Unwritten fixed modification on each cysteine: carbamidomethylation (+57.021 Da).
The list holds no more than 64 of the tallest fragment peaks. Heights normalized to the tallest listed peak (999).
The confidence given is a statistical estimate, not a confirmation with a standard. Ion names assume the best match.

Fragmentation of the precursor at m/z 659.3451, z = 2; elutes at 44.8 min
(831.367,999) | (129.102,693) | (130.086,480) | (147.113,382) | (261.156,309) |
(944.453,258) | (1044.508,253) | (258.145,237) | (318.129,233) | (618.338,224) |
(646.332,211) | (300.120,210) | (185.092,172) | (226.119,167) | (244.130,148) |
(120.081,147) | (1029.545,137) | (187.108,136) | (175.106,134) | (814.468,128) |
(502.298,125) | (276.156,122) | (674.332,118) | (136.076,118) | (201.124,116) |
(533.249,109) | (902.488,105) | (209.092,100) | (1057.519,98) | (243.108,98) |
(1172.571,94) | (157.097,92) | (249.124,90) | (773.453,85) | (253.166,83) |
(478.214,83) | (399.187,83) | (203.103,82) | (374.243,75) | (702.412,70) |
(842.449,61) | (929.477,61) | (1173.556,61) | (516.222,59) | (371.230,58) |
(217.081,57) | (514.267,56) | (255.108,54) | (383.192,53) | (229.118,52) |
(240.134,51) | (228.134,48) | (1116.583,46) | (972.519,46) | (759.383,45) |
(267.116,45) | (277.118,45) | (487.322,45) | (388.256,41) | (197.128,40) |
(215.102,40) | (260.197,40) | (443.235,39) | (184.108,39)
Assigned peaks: b7 at 831.37; y1-18 at 129.10; y1-17 at 130.09; y1 at 147.11; y2 at 261.16; b8 at 944.45; y2-17 at 244.13; a9 at 1029.55; b9 at 1057.52; b2-17 at 253.17; y3 at 374.24; y4 at 487.32
Likeliest peptide: LREEMGDILNK - 0.90
Elemental formula: C55H96N16O19S
Calculated monoisotopic mass: 1316.6758 Da
Cleavages seen: 4 of 10
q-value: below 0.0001
From protein: Signal recognition particle receptor FtsY (ftsY, B4EX04)
Residues: 386-396
Probably co-isolated: TTDVEATVNQIK, charge 2, m/z 659.85; its peaks: b2 at 203.10; y2 at 260.20; b3 at 318.13; y3 at 388.26; y4 at 502.30; y6 at 702.41; y7 at 773.45; y8 at 902.49; y10 at 1116.58

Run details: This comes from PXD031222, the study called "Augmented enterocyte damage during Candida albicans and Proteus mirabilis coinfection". The study covers Candida albicans and Proteus mirabilis HI4320. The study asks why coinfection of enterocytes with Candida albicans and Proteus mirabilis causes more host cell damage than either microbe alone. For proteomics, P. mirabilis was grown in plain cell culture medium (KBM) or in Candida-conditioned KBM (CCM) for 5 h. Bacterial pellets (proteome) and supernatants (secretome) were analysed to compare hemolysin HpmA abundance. Recorded for this sample: strain: HI4320; medium: KBM cell culture medium; treatment: none (unconditioned medium); time: 5 h. Digestion enzyme: trypsin. Note that the instrument was Q Exactive HF.